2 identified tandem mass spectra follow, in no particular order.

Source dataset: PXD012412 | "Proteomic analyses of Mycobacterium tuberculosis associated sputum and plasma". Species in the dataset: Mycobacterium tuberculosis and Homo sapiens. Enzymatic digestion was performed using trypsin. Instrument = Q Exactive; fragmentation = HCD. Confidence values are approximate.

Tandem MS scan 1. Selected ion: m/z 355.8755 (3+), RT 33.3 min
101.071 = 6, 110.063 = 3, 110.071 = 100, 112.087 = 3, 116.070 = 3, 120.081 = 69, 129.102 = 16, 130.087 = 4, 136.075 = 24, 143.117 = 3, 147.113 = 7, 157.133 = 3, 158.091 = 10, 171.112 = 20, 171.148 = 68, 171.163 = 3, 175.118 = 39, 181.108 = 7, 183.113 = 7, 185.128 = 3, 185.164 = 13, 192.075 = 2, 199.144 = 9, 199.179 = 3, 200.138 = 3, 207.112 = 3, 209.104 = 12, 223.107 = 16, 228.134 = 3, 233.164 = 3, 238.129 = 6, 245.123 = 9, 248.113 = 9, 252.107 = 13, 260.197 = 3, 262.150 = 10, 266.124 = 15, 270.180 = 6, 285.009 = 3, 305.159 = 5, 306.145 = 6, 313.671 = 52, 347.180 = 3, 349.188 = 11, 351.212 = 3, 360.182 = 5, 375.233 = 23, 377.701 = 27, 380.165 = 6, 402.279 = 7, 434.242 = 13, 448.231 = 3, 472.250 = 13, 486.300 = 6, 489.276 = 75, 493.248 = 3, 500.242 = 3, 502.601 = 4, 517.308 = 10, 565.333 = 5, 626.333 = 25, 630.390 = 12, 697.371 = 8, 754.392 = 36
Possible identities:
* VVLGAHNLSR: confident, 99%
Observed mass: 1064.605 Da
Ions assigned: [(175.12, "y1"), (262.15, "y2"), (375.23, "y3"), (489.28, "y4"), (626.33, "y5"), (313.67, "y5(2+)"), (697.37, "y6"), (349.19, "y6(2+)"), (754.39, "y7"), (377.70, "y7(2+)"), (434.24, "y8(2+)"), (199.14, "b2"), (158.09, "y1-NH3"), (245.12, "y2-NH3"), (472.25, "y4-NH3"), (305.16, "y5-NH3(2+)"), (171.15, "a2"), (143.12, "internal LG-CO"), (171.11, "internal LG"), (181.11, "internal AH-CO"), (200.14, "internal NL-CO"), (209.10, "internal AH"), (228.13, "internal NL"), (252.11, "internal HN"), (266.12, "internal GAH"), (270.18, "internal VLG"), (380.17, "internal GAHN"), (110.07, "immonium H"), (112.09, "immonium R-NH3")]

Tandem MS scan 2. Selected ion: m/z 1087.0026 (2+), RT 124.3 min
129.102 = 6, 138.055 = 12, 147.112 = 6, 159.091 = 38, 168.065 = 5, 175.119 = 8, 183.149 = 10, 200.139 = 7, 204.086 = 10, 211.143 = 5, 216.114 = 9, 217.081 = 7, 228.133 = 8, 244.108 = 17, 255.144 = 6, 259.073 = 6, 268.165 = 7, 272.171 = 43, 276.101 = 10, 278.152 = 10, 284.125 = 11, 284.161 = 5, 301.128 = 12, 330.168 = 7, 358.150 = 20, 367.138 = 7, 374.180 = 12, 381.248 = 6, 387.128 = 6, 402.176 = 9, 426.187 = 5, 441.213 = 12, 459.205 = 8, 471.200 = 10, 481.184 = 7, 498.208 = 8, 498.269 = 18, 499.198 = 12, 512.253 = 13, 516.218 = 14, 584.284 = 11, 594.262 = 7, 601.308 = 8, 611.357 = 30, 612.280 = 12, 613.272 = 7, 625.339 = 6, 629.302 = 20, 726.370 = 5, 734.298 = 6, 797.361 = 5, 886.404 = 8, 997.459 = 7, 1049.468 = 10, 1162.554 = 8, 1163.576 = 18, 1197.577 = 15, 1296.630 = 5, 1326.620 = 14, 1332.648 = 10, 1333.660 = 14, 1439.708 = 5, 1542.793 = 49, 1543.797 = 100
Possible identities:
* TDLEM(ox)QIESLNEELAYMK: fairly confident, 90%
Observed mass: 2171.991 Da
Ions assigned: [(147.11, "y1"), (278.15, "y2"), (441.21, "y3"), (512.25, "y4"), (625.34, "y5"), (997.46, "y8"), (1197.58, "y10"), (1326.62, "y11"), (1439.71, "y12"), (217.08, "b2"), (330.17, "b3"), (459.21, "b4"), (734.30, "b6"), (129.10, "y1-H2O")]
Likely also present: SAGWNIPIGLLYC(cam)DLPEPR, 2+, precursor 1086.05. Ions: y1 175.12, y2 272.17, b4 402.18, y4 498.27, b5 516.22, b6 629.30, y6 726.37, y7 886.40, y8 1049.47, y9 1162.55, y11 1332.65, y13 1542.79